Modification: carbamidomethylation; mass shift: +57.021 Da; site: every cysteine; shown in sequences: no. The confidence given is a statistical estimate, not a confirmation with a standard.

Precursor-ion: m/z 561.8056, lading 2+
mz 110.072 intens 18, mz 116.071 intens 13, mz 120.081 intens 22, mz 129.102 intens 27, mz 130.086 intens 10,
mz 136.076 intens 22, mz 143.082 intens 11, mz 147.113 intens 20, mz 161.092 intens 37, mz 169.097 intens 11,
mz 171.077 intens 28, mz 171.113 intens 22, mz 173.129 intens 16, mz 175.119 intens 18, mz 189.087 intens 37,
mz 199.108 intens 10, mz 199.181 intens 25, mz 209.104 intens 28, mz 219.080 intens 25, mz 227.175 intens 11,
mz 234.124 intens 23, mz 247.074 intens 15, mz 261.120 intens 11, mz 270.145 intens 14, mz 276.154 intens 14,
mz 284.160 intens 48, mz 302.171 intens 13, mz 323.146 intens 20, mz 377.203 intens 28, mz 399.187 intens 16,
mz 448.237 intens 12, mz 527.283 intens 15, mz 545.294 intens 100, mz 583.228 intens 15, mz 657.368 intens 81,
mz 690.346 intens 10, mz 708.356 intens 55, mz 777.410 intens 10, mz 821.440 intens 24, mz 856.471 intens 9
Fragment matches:
147.11: y1
276.15: y2
377.20: y3
448.24: y4
545.29: y5
708.36: y6
821.44: y7
189.09: b2
302.17: b3
129.10: y1-18
130.09: y1-17
527.28: y5-18
690.35: y6-18
171.08: b2-18
284.16: b3-18
161.09: a2
169.10: internal PA
199.18: internal II-28
227.18: internal II
270.15: internal PAT
399.19: internal PATE
136.08: immonium Y
Matches:
1. TSIIYPATEK [99%]
Modified residues: none
Elemental formula: C51H83N11O17
Error: -0.2 ppm
Intensity explained: 61%
Cleavages seen: 8 of 9
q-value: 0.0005
Organism: Spodoptera frugiperda
Residues whose order the peaks leave open: T1-S2

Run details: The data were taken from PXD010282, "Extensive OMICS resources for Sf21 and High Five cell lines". Organisms in this study: Spodoptera frugiperda and Trichoplusia ni. The sample: strain: Sf21; material: cells; extract: tryptic peptides, high pH reversed-phase prefractionated; method: MaxQuant Andromeda peak list, HCD FTMS. Digest: trypsin. Fragment m/z values are singly charged equivalents where a charge could be assigned, and as recorded otherwise.